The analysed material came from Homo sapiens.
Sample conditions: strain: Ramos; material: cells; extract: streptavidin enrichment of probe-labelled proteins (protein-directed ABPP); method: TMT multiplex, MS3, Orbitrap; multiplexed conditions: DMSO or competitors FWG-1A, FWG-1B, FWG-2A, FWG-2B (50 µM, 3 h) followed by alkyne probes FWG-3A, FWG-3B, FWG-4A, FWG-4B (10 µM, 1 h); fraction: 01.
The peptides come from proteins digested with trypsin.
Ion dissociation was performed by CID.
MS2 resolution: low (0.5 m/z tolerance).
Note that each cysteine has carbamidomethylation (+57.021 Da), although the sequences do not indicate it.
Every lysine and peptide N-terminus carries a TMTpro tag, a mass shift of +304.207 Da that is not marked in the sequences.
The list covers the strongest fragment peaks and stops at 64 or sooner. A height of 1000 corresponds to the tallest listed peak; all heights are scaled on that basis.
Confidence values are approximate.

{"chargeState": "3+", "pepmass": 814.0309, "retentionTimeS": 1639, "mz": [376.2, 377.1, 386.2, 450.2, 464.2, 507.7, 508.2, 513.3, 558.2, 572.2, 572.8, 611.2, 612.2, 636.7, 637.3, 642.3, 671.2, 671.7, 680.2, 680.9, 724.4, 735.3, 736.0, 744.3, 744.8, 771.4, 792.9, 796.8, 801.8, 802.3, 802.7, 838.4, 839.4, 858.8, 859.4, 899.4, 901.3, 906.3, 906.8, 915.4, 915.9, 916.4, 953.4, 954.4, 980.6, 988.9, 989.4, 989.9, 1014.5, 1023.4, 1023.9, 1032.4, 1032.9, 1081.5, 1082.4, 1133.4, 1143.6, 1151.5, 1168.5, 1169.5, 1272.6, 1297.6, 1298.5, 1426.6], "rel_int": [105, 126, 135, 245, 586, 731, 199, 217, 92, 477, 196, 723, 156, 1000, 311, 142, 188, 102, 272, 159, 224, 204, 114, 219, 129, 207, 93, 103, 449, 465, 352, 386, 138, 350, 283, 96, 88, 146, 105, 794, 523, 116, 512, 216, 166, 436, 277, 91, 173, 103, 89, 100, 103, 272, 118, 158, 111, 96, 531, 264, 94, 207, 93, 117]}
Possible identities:
1. AHEEQDEESQDNLFSSDR - 0.99
Chemical formula: C93[13C]7H151N27[15N]2O42
Theoretical neutral mass: 2439.0747 Da
Precursor error: -1.6 ppm
Share of listed intensity explained: 72%
Source protein: Kinesin-like protein KIF14 (KIF14, Q15058)
Position in protein: 1284-1301
Measured neutral mass: 2439.071 Da
Residues the ladder does not order: S16-D17
Peak identities:
376.2,b1
377.1,y3
386.2,b4(2+)
450.2,b5(2+)
464.2,y4
507.7,b6(2+)
513.3,b2
572.2,b7(2+)
611.2,y5
612.2,y5 M+1
636.7,b8(2+)
642.3,b3
680.2,b9(2+)
724.4,y6
735.3,b10-H2O(2+)
744.3,b10(2+)
771.4,b4 or y13(2+)
792.9,b11-H2O(2+)
802.3,b11(2+)
838.4,y7
839.4,y7 M+1
858.8,b12(2+)
899.4,b5
915.4,b13(2+)
953.4,y8
954.4,y8 M+1
988.9,b14(2+)
1014.5,b6
1032.4,b15(2+)
1081.5,y9
1082.4,y9 M+1
1133.4,b17(2+)
1143.6,b7
1151.5,y10-NH3
1168.5,y10
1169.5,y10 M+1
1272.6,b8
1297.6,y11
1298.5,y11 M+1
1426.6,y12